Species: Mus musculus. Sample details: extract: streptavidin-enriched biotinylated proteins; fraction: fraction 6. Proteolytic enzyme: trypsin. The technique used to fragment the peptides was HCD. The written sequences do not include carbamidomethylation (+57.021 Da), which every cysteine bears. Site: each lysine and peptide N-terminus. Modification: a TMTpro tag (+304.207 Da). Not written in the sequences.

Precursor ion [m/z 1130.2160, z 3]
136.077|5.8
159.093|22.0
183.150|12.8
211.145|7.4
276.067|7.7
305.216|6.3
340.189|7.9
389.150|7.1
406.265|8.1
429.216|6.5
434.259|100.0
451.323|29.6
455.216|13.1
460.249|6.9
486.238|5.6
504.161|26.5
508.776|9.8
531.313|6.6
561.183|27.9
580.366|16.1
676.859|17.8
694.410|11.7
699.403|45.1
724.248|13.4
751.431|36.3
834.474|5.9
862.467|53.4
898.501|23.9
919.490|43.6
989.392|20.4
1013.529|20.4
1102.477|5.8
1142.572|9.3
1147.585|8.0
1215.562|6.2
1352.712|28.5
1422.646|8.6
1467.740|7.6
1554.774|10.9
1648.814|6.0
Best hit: EPPAYGPMCDILWSDPLEDFGNEK
Certainty: very strong, 99%
Calculated mass: 3387.6289 Da | Mass error: -0.8 ppm | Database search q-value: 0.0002 | Species: Mus musculus | Observed mass: 3387.626 Da
Explained peaks: 136.077 -> immonium Y, 159.093 -> immonium W, 183.150 -> int. PL-CO, 211.145 -> int. PL, 276.067 -> int. CD, 305.216 -> whole tag, 340.189 -> int. PLE, 389.150 -> int. CDI, 406.265 -> a1, 429.216 -> int. PPAY, 434.259 -> b1, 451.323 -> y1, 455.216 -> int. DPLE, 486.238 -> int. PPAYG, 504.161 -> int. PMCD, 531.313 -> b2, 580.366 -> y2, 676.859 -> y9++, 694.410 -> y3, 699.403 -> b4, 751.431 -> y4, 834.474 -> a5, 862.467 -> b5, 898.501 -> y5, 919.490 -> b6, 1013.529 -> y6, 1142.572 -> y7, 1147.585 -> b8, 1352.712 -> y9, 1422.646 -> b10, 1467.740 -> y10, 1554.774 -> y11, 1648.814 -> b12